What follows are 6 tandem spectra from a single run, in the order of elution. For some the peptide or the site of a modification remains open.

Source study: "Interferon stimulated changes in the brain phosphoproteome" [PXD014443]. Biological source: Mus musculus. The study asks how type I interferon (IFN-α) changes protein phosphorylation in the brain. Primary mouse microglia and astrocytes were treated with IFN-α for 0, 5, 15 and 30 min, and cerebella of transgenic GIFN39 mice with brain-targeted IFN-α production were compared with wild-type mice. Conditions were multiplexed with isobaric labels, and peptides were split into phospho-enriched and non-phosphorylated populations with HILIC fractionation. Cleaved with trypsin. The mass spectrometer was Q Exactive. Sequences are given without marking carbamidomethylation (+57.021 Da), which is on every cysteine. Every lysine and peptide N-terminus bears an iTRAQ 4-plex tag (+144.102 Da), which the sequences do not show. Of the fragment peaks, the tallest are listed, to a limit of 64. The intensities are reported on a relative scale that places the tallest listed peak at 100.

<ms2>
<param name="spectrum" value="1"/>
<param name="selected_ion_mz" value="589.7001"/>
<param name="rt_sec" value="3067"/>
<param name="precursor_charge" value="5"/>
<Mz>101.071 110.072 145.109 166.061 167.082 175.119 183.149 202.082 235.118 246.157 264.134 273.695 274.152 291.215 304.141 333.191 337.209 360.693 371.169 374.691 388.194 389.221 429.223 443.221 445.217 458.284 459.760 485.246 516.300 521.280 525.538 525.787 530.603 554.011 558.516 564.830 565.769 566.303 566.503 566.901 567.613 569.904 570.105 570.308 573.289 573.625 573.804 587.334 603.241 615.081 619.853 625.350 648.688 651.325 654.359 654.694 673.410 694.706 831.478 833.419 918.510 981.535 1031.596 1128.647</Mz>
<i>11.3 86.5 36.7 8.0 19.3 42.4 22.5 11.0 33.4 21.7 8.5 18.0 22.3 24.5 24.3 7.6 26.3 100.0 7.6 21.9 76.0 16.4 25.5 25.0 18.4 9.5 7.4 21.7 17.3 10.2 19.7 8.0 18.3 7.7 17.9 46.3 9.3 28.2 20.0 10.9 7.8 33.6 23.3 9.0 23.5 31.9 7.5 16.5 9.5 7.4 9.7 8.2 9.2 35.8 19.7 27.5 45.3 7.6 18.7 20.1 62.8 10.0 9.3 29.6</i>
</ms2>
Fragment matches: 101.071 -> immonium Q; 110.072 -> immonium H; 145.109 -> intact tag; 175.119 -> y1; 202.082 -> internal SN; 235.118 -> internal PH; 246.157 -> a1; 274.152 -> b1; 337.209 -> y4++; 371.169 -> b2-NH3; 388.194 -> b2; 443.221 -> b7-H3PO4++; 458.284 -> internal GKQ; 459.760 -> y7++; 485.246 -> b3; 516.300 -> y8++; 564.830 -> y9++; 569.904 -> precursor-H3PO4^5; 570.105 -> precursor-H3PO4^5 iso1; 570.308 -> precursor-H3PO4^5 iso2; 587.334 -> y14+++; 619.853 -> y10-H2O++; 625.350 -> y15+++; 651.325 -> b5-H3PO4; 654.359 -> y16+++; 654.694 -> y16+++ iso1; 673.410 -> y4; 831.478 -> y6; 918.510 -> y7; 1031.596 -> y8; 1128.647 -> y9
Rank 1: ENPPS[+79.9663]PHSNSSGKQPLSGTPKER picked at isotope +1 (70%) / ENPPS[+79.9663]PHSN[+0.9840]SSGKQPLSGTPKER (20%) / ENPPS[+79.9663]PHSNSSGKQ[+0.9840]PLSGTPKER (5%)
Organism: Mus musculus

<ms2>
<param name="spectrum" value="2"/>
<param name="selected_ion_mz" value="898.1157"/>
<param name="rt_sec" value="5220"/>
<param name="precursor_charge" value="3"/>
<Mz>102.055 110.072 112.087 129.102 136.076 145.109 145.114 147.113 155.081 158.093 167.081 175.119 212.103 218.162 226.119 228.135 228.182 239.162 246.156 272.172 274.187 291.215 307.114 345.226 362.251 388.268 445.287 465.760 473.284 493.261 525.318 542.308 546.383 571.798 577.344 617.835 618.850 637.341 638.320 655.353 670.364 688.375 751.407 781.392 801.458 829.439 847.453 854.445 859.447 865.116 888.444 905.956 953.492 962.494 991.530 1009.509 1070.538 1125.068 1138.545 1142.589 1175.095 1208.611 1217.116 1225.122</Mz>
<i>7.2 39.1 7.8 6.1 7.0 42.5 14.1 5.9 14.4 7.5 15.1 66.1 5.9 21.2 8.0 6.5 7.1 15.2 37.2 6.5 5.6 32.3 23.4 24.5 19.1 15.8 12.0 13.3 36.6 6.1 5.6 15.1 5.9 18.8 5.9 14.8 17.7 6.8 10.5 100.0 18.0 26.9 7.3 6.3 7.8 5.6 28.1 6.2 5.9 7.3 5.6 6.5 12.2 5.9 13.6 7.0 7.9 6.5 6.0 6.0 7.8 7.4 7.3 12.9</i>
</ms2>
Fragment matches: 102.055 -> immonium E; 112.087 -> immonium R-NH3; 145.109 -> intact tag; 155.081 -> internal GP; 158.093 -> y1-NH3; 175.119 -> y1; 212.103 -> internal PN; 218.162 -> a1; 228.135 -> internal VQ; 246.156 -> b1; 345.226 -> b2; 445.287 -> a3; 473.284 -> b3; 542.308 -> b4-H2O; 617.835 -> y12-H3PO4++; 637.341 -> y6-H2O; 638.320 -> y6-NH3; 655.353 -> y6; 670.364 -> b5-H2O; 688.375 -> b5; 781.392 -> y8-H3PO4; 801.458 -> b6; 865.116 -> precursor-H3PO4+++; 953.492 -> y19-H3PO4++; 991.530 -> y10-H3PO4; 1125.068 -> y22-H3PO4++
Rank 1: TVQSQIGPSSTESRPLGS[+79.9663]PPNATR picked at isotope +1 (90%)
Mods: phosphorylation on S18; Organism: Mus musculus; Residues the ladder does not order: S4-Q5, G7-S18, P19-T23

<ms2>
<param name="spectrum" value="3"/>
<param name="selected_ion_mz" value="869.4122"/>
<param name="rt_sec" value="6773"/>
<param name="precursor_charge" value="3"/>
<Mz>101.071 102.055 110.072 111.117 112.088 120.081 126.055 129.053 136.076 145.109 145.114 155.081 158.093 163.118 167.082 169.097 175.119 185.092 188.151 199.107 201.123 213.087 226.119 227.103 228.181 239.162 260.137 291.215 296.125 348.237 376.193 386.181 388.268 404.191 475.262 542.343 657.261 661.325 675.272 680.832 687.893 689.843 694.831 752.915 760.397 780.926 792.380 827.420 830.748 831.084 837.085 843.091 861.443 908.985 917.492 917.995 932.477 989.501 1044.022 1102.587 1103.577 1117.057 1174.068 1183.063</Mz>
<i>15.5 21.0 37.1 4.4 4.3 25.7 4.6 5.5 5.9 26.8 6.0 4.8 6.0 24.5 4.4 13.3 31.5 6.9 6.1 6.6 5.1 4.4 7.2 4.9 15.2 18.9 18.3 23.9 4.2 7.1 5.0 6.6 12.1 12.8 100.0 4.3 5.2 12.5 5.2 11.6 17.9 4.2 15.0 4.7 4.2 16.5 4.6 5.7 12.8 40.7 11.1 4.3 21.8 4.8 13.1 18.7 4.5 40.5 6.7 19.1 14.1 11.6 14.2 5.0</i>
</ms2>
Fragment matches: 102.055 -> immonium E; 112.088 -> immonium R-NH3; 145.109 -> intact tag; 158.093 -> y1-NH3; 175.119 -> y1; 260.137 -> b1; 386.181 -> b3-H3PO4; 475.262 -> y5; 661.325 -> y7; 675.272 -> b6-H3PO4; 687.893 -> y13++; 760.397 -> y8; 780.926 -> y15++; 861.443 -> y9; 908.985 -> y18-NH3++; 917.492 -> y18++; 917.995 -> y18++ iso1; 932.477 -> y10; 989.501 -> y11; 1102.587 -> y12
Rank 1: N[+0.9840]GS[+79.9663]SSDSSVGEKLGATVADSGVGR (90%)
Mods: deamidation on N1 and phosphorylation on S3; Organism: Mus musculus; Residues the ladder does not order: G2-D6, S7-V9, G10-E11, A18-D19, S20-G23

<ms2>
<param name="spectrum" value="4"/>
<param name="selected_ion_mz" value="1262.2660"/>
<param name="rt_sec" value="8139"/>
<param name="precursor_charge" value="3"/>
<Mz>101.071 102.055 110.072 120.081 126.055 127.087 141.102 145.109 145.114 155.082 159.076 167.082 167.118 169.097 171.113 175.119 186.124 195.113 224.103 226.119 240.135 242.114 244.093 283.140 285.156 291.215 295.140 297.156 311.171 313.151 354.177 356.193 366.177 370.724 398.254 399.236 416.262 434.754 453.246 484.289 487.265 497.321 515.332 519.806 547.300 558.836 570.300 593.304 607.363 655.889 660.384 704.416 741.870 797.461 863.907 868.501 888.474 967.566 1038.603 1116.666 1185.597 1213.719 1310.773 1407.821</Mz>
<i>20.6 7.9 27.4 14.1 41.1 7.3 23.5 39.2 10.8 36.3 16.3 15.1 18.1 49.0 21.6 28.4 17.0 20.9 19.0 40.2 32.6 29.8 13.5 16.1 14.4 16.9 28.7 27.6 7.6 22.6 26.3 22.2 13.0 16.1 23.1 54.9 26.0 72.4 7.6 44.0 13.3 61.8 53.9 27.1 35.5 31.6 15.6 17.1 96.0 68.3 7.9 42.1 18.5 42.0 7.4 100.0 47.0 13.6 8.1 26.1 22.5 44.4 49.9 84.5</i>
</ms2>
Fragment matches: 101.071 -> immonium Q; 102.055 -> immonium E; 120.081 -> immonium F; 145.109 -> intact tag; 175.119 -> y1; 226.119 -> internal GPA; 297.156 -> internal PAQ; 354.177 -> internal GPAQ; 547.300 -> y5; 558.836 -> y9++; 593.304 -> b9-H3PO4++; 607.363 -> y10++; 655.889 -> y11++; 660.384 -> y6; 704.416 -> y12++; 888.474 -> b6; 1116.666 -> y9; 1185.597 -> b9-H3PO4; 1213.719 -> y10; 1310.773 -> y11; 1407.821 -> y12
Rank 1: FPVREDLS[+79.9663]DVT[+79.9663]DEDTGPAQPPPPSKLPGAFR picked at isotope +1 (40%) / FPVREDLS[+79.9663]DVTDEDT[+79.9663]GPAQPPPPSKLPGAFR picked at isotope +1 (35%) / FPVREDLS[+79.9663]DVT[+79.9663]DEDTGPAQ[+0.9840]PPPPSKLPGAFR (10%)
Organism: Mus musculus

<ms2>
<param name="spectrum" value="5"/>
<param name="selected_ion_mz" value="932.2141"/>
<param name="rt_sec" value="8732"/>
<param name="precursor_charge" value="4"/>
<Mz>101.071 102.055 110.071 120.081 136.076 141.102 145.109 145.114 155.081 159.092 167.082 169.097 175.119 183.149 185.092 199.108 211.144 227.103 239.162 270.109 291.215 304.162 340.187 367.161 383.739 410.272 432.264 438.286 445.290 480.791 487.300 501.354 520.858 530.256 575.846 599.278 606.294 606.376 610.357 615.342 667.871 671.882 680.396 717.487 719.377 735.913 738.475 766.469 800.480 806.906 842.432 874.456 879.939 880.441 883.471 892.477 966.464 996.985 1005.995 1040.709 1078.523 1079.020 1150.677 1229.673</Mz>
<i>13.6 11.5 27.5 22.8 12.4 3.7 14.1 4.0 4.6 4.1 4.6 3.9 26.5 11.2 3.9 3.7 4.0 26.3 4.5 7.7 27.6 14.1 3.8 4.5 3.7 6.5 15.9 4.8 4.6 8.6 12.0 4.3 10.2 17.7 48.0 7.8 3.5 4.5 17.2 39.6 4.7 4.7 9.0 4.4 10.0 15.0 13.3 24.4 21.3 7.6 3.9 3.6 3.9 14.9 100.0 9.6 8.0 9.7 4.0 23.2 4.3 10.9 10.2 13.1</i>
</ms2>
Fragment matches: 101.071 -> immonium Q; 102.055 -> immonium E; 120.081 -> immonium F; 136.076 -> immonium Y; 145.109 -> intact tag; 175.119 -> y1; 270.109 -> internal PGD; 304.162 -> y2; 367.161 -> internal PPGD; 383.739 -> b6++; 432.264 -> b7++; 480.791 -> b8++; 530.256 -> y4; 599.278 -> y5-H3PO4; 615.342 -> b11++; 671.882 -> b12++; 719.377 -> y13-H3PO4++; 735.913 -> b13++; 738.475 -> a6; 766.469 -> b6; 879.939 -> y16-H3PO4++; 880.441 -> y16-H3PO4++ iso1; 996.985 -> y18-H3PO4++; 1078.523 -> y19-H3PO4++; 1079.020 -> y19-H3PO4++ iso1; 1229.673 -> b11
Rank 1: LSRPPAPPPGDLQYSFFSSPSLANSIRS[+79.9663]PEER picked at isotope +2 (80%) / something else (20%)

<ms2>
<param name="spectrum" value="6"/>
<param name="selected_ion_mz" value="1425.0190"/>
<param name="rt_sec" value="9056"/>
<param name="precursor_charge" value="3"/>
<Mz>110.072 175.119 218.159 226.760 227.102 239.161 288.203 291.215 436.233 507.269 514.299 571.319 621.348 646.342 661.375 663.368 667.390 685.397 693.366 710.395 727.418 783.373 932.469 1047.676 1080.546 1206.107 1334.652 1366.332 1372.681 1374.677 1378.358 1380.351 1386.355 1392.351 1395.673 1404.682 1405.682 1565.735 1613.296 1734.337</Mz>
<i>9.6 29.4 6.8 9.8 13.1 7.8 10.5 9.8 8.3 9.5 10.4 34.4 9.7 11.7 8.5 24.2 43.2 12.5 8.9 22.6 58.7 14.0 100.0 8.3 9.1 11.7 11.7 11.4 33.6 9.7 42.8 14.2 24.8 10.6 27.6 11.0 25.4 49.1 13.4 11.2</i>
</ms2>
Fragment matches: 175.119 -> y1; 227.102 -> internal PE; 288.203 -> y2; 436.233 -> b3; 507.269 -> b4; 514.299 -> y4; 646.342 -> b5-NH3; 663.368 -> b5; 710.395 -> y6-NH3; 727.418 -> y6; 783.373 -> b13++; 932.469 -> b8; 1080.546 -> y10-NH3; 1395.673 -> b24-H2O++; 1404.682 -> b24++; 1565.735 -> b13
Rank 1: SGFARPGDLEFEDFSQVINRVPSDS[+79.9663]SLGTPDGRPELR picked at isotope +1 (20%) / SGFARPGDLEFEDFSQVINRVPSDSS[+79.9663]LGTPDGRPELR picked at isotope +1 (20%) / SGFARPGDLEFEDFS[+79.9663]QVINRVPSDSSLGTPDGRPELR picked at isotope +1 (15%) / SGFARPGDLEFEDFSQVINRVPSDSSLGT[+79.9663]PDGRPELR picked at isotope +1 (15%) / something else (30%)